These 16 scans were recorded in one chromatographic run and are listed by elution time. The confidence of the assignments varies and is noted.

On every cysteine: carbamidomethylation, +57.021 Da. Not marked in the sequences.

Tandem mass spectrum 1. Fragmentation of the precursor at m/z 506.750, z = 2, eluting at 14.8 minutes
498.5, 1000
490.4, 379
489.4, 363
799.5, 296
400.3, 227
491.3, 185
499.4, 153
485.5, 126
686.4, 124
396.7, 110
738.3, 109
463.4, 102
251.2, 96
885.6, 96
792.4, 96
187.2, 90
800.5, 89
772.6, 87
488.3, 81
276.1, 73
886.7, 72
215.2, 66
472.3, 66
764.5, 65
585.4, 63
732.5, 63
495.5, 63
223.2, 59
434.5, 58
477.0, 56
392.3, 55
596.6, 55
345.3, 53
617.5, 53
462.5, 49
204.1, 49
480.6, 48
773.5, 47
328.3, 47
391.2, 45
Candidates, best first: none found

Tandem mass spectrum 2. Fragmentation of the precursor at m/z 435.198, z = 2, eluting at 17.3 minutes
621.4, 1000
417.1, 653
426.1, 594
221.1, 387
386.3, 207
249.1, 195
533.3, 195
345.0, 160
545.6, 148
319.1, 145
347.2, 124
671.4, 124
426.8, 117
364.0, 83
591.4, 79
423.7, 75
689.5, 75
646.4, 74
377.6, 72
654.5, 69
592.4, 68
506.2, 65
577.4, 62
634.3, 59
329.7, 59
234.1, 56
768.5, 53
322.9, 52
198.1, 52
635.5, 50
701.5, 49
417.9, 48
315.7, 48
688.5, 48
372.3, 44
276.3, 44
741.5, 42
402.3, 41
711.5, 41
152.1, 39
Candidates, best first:
#1 TFDTEEK [toss-up, 50%]
Ions assigned:
| m/z | ion |
|---|---|
| 221.1 | a2+ |
| 249.1 | b2+ |
| 276.3 | y2+ |
| 364.0 | b3+ |
| 426.1 | p-H2O++ |
| 506.2 | y4+ |
| 621.4 | y5+ |
| 768.5 | y6+ |

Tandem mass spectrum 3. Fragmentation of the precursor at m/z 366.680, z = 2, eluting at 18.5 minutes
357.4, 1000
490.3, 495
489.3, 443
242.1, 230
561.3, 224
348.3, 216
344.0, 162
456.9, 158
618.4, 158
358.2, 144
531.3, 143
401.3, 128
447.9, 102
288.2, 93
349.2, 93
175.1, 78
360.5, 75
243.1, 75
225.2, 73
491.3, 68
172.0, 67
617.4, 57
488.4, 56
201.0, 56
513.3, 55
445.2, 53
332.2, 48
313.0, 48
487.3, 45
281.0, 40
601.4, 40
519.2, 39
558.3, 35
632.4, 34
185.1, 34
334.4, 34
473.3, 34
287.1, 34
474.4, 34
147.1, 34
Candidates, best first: none found

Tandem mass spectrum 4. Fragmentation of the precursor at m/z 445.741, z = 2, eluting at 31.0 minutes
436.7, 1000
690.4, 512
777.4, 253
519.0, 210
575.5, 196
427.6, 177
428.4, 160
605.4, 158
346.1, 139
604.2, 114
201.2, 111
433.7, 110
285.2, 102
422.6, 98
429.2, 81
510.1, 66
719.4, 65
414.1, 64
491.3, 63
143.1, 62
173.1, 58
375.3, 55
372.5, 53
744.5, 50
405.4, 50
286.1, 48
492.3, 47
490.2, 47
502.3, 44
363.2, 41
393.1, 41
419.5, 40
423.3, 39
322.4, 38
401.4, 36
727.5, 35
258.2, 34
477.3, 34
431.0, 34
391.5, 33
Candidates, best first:
#1 ISGMNLQK [likely, 70%]
Ions assigned:
| m/z | ion |
|---|---|
| 173.1 | a2+ |
| 201.2 | b2+ |
| 346.1 | y6++ |
| 436.7 | p-H2O++ |
| 502.3 | y4+ |
| 690.4 | y6+ |
| 727.5 | b7-NH3+ |
| 744.5 | b7+ |
| 777.4 | y7+ |

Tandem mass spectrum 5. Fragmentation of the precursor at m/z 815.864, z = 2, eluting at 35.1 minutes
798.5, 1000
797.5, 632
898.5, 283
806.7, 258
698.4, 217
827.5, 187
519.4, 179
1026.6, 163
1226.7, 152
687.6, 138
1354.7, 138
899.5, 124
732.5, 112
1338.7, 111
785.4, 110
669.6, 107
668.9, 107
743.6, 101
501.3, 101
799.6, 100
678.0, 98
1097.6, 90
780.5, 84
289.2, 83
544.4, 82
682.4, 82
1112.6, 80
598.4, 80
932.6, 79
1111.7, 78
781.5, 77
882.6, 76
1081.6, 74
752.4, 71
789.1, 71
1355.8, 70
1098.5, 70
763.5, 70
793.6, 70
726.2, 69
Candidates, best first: no peptide assigned

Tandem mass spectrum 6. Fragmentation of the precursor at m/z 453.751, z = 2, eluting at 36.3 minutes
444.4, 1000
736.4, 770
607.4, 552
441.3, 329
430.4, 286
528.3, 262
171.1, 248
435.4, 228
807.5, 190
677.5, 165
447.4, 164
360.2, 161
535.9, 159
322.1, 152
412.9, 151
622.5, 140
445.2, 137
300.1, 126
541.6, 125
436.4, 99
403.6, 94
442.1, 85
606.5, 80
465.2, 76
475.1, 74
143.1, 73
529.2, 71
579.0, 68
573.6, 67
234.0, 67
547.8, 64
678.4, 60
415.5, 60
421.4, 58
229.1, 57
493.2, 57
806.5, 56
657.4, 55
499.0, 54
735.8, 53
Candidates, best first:
#1 VAEPYLSK [likely, 70%]
Ions assigned:
| m/z | ion |
|---|---|
| 143.1 | a2+ |
| 171.1 | b2+ |
| 300.1 | b3+ |
| 444.4 | p-H2O++ |
| 493.2 | y4-NH3+ |
| 607.4 | y5+ |
| 736.4 | y6+ |
| 807.5 | y7+ |

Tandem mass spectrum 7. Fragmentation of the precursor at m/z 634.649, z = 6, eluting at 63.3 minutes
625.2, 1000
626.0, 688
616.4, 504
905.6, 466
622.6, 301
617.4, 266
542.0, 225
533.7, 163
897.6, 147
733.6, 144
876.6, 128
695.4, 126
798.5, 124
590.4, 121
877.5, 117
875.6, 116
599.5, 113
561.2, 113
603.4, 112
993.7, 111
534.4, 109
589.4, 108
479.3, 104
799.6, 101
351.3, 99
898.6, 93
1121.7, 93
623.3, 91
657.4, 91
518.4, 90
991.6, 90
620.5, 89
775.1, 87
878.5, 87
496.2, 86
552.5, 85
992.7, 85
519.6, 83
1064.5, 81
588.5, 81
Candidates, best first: no reliable match

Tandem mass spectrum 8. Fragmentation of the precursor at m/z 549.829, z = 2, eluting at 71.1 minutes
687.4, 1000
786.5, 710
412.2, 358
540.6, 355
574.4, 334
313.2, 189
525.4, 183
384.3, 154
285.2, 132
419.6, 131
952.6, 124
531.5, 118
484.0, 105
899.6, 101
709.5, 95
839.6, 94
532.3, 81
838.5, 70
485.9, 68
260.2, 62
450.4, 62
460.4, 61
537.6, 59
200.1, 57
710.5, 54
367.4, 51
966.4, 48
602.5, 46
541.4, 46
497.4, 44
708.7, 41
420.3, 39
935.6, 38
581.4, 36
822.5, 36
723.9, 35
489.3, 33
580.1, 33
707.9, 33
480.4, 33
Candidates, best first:
#1 AQIVWIGRR [toss-up, 40%]
Ions assigned:
| m/z | ion |
|---|---|
| 200.1 | b2+ |
| 285.2 | a3+ |
| 313.2 | b3+ |
| 384.3 | a4+ |
| 412.2 | b4+ |
| 450.4 | y7++ |
| 540.6 | p-H2O++ |
| 581.4 | b5-NH3+ |
| 687.4 | y5+ |
| 786.5 | y6+ |
| 899.6 | y7+ |

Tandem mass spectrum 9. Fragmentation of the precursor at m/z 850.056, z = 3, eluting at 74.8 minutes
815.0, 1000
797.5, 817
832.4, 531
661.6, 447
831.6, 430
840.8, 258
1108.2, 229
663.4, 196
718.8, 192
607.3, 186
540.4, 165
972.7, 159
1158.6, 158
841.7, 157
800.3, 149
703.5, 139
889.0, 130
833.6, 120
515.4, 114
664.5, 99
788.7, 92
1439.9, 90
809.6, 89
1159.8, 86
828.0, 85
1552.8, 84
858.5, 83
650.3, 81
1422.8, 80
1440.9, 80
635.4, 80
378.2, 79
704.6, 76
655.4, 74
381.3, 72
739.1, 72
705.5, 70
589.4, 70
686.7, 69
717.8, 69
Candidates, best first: no confident match

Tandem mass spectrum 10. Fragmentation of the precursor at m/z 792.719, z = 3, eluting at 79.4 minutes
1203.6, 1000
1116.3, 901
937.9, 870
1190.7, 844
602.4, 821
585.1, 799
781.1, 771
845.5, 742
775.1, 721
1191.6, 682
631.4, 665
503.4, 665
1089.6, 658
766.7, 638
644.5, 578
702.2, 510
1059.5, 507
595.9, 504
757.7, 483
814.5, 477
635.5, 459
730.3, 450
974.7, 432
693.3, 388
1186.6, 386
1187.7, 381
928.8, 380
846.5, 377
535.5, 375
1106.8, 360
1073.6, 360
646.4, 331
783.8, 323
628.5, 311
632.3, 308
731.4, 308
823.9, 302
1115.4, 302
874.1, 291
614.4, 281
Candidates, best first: no confident match

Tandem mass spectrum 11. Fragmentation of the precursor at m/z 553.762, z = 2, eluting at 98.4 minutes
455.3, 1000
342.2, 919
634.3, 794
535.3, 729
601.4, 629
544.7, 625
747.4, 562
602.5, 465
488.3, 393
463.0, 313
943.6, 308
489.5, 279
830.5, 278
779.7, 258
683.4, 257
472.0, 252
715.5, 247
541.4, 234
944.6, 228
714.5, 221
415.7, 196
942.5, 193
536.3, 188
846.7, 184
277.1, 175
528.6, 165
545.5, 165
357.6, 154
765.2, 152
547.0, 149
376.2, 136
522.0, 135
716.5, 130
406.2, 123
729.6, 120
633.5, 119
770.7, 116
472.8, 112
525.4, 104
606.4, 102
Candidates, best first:
#1 EFFEVIGHE [very likely, 85%]
Modifications: none | Protein match: Putative ABC transporter ATP-binding protein AlbC (albC, P71009) | Order taken from the database: E1-F2, E4-V5, G7-E9
Ions assigned:
| m/z | ion |
|---|---|
| 277.1 | b2+ |
| 342.2 | y3+ |
| 406.2 | b3-H2O+ |
| 415.7 | y7++ |
| 455.3 | y4+ |
| 535.3 | b4-H2O+ |
| 544.7 | p-H2O++ |
| 634.3 | b5-H2O+ |
| 683.4 | y6+ |
| 747.4 | b6-H2O+ |
| 830.5 | y7+ |

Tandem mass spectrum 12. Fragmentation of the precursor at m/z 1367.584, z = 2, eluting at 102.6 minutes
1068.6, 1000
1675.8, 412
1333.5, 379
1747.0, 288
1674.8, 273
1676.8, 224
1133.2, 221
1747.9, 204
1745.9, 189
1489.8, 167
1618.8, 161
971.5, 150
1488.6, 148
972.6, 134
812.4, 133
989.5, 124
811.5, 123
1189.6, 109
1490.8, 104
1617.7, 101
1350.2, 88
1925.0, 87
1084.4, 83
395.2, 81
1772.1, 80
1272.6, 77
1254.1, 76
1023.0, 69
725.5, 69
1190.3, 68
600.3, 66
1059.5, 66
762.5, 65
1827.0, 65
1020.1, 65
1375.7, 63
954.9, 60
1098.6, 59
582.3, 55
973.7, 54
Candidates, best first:
#1 EVEIEPEYAGEDCELCSSPMVYK [very likely, 90%]
Modifications: only the fixed ones | Protein match: DNA topoisomerase 1 (topA, P39814) | Order taken from the database: E1-E5, P6-E7, D12-C16, S17-K23
Ions assigned:
| m/z | ion |
|---|---|
| 582.3 | b5-H2O+ |
| 600.3 | b5+ |
| 811.5 | y7+ |
| 954.9 | y16++ |
| 971.5 | y8+ or b8-H2O+ |
| 989.5 | b8+ |
| 1488.6 | y12+ |
| 1489.8 | y12+ isotope |
| 1617.7 | y13+ |
| 1674.8 | y14+ |
| 1745.9 | y15+ |

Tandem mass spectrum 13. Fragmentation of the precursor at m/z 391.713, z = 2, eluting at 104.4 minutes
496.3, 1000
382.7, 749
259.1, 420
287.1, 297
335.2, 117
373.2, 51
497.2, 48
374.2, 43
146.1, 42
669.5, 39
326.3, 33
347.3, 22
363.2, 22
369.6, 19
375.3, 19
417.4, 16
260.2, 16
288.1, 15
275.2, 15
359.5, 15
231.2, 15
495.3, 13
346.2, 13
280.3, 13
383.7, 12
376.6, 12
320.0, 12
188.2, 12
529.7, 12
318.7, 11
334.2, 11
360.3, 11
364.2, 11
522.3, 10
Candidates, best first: none found

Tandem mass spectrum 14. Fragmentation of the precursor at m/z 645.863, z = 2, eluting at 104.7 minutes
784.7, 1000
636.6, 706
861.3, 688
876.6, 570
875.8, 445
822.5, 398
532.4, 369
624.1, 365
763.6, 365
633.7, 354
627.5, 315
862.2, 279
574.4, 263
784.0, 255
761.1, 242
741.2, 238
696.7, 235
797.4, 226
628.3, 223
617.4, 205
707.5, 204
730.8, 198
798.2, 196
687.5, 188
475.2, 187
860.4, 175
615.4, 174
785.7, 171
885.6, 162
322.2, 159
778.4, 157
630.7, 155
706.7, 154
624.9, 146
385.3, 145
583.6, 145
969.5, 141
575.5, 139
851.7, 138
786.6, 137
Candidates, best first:
#1 GNSGVILSQLFR [long shot, 35%]
Ions assigned:
| m/z | ion |
|---|---|
| 322.2 | y2+ |
| 617.4 | y11++ |
| 636.6 | p-H2O++ |
| 763.6 | y6+ |
| 876.6 | y7+ |
| 969.5 | b10+ |

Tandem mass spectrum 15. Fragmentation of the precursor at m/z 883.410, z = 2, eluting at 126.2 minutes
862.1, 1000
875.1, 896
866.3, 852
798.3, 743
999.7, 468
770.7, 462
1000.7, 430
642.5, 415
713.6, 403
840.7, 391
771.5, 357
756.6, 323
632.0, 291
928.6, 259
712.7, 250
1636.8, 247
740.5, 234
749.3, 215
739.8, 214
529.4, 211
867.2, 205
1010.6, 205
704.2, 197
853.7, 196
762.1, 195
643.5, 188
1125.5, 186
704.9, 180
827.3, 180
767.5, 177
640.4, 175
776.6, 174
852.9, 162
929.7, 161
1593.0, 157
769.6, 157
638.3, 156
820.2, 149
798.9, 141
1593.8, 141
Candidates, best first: not identified

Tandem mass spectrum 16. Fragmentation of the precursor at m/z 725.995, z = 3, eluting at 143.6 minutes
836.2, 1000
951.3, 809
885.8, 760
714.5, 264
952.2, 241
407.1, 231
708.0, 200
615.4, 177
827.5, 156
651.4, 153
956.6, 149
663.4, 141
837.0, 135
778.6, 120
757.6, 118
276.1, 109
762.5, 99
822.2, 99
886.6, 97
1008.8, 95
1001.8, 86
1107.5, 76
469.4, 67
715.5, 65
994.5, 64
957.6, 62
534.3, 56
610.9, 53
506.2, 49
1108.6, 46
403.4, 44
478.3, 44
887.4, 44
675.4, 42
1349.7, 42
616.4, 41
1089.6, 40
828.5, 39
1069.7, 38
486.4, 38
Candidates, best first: unidentified

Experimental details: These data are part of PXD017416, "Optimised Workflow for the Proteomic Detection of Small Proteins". The sample derives from Bacillus subtilis subsp. subtilis str. 168. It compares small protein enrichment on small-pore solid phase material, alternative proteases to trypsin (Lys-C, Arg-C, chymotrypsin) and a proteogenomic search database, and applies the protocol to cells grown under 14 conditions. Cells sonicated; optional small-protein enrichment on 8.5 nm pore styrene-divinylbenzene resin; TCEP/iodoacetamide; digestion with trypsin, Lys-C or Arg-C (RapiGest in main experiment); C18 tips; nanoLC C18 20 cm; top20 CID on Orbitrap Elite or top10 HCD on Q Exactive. Experimental condition: strain: 168 trp+; material: cells; extract: trypsin digest; method: LTQ Orbitrap Elite, CID. Proteolytic enzyme: trypsin. Ion dissociation was performed by CID. Fragments were measured at unit resolution, so match them within 0.5 m/z.